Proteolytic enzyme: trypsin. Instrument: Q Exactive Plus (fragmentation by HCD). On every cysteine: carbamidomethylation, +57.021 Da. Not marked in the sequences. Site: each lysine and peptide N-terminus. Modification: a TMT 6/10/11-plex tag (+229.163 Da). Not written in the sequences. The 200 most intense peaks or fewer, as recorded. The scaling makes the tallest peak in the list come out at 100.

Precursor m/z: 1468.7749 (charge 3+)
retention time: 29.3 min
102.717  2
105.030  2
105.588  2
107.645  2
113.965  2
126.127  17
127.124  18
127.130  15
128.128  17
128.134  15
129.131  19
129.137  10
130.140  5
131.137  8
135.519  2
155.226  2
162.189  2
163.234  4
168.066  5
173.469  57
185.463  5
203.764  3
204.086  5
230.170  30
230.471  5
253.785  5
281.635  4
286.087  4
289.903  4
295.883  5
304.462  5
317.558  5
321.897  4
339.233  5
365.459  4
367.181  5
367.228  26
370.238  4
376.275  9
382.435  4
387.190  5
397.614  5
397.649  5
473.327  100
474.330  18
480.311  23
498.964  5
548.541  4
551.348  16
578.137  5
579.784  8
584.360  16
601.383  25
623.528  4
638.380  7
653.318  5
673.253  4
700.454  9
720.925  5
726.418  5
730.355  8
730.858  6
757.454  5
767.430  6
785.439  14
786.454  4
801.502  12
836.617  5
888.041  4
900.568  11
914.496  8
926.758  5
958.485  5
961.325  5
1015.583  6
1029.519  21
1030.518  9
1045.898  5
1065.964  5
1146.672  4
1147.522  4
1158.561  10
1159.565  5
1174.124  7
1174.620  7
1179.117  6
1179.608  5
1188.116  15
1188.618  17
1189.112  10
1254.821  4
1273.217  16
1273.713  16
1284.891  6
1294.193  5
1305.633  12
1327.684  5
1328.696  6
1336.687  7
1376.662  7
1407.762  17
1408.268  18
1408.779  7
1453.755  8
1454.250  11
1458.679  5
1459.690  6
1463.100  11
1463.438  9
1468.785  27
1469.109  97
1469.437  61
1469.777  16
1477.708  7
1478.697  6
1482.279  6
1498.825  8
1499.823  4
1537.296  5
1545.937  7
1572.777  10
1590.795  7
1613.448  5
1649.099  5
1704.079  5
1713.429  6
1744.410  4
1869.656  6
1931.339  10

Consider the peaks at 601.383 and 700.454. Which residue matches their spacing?
Gap of 99.071 observed, consistent with residue mass 99.068 for valine (V).

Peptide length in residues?
It contains 35 residues.

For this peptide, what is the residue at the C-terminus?
Lysine, i.e. K.

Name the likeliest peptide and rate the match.
* HIASFEDEFATLPGDASKPISAYGPETVDVTVQPK | 99%

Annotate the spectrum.
| m/z | ion |
|---|---|
| 126.13 | tag reporter |
| 127.12 | tag reporter |
| 127.13 | tag reporter |
| 128.13 | tag reporter |
| 128.13 | tag reporter |
| 129.13 | tag reporter |
| 129.14 | tag reporter |
| 130.14 | tag reporter |
| 131.14 | tag reporter |
| 230.17 | whole tag |
| 339.23 | a1+ |
| 367.23 | b1+ |
| 376.28 | y1+ |
| 473.33 | y2+ |
| 474.33 | y2+ M+1 |
| 480.31 | b2+ |
| 551.35 | b3+ |
| 579.78 | b8++ |
| 584.36 | y3-NH3+ |
| 601.38 | y3+ |
| 638.38 | b4+ |
| 653.32 | b9++ |
| 700.45 | y4+ |
| 730.36 | b11-H2O++ |
| 730.86 | b11-H2O++ M+1 |
| 767.43 | b5-H2O+ |
| 801.50 | y5+ |
| 900.57 | y6+ |
| 914.50 | b6+ |
| 1029.52 | b7+ |
| 1030.52 | b7+ M+1 |
| 1158.56 | b8+ |
| 1159.57 | b8+ M+1 |
| 1179.12 | b18-H2O++ |
| 1179.61 | b18-H2O++ M+1 |
| 1188.12 | b18++ |
| 1188.62 | b18++ M+1 |
| 1189.11 | b18++ M+2 |
| 1273.22 | y20++ |
| 1273.71 | y20++ M+1 |
| 1305.63 | b9+ |
| 1327.68 | b21-H2O++ |
| 1336.69 | b21++ |
| 1376.66 | b10+ |
| 1407.76 | y23++ |
| 1408.27 | y23++ M+1 |
| 1408.78 | y23++ M+2 |
| 1453.76 | b23++ |
| 1454.25 | b23++ M+1 |
| 1459.69 | b11-H2O+ |
| 1463.10 | p-NH3+++ |
| 1463.44 | p-NH3+++ M+1 |
| 1477.71 | b11+ |
| 1498.83 | y12+ |
| 1499.82 | y12+ M+1 |
| 1572.78 | b12-H2O+ |
| 1590.80 | b12+ |